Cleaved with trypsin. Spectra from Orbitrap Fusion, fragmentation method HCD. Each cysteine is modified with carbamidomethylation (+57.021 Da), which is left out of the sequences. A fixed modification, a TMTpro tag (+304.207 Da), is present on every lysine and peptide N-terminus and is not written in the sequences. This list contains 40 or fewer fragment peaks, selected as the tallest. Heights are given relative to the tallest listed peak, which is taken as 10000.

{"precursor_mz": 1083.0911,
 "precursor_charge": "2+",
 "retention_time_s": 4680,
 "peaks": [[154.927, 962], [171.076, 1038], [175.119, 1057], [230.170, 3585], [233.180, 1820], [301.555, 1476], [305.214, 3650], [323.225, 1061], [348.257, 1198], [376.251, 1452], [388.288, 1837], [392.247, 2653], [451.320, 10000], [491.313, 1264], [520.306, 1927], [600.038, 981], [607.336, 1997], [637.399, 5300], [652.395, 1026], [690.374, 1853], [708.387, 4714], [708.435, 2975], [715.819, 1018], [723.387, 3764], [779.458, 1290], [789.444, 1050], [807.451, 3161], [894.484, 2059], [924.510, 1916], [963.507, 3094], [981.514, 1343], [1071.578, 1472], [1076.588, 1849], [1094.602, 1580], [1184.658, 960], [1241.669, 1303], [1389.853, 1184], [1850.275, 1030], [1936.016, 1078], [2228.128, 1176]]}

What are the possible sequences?
1) SQSTVSSIFSEAWK [firm]

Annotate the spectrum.
305.21 intact tag | 392.25 b1 | 451.32 y1 | 520.31 b2 | 607.34 b3 | 637.40 y2 | 690.37 b4-H2O | 708.39 b4 | 708.44 y3 | 779.46 a5 | 789.44 b5-H2O | 807.45 b5 | 894.48 b6 | 924.51 y5 | 963.51 b7-H2O | 981.51 b7 | 1071.58 y6 | 1076.59 b8-H2O | 1094.60 b8 | 1184.66 y7 | 1241.67 b9

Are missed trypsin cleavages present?
Missed sites: 0.

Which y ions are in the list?
y1, y2, y3, y5, y6 and y7.

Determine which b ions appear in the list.
b1, b2, b3, b4, b5, b6, b7, b8 and b9.

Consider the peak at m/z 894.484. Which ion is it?
m/z 894.484 corresponds to b6, i.e. the first 6 residues (SQSTVS), charge 1+.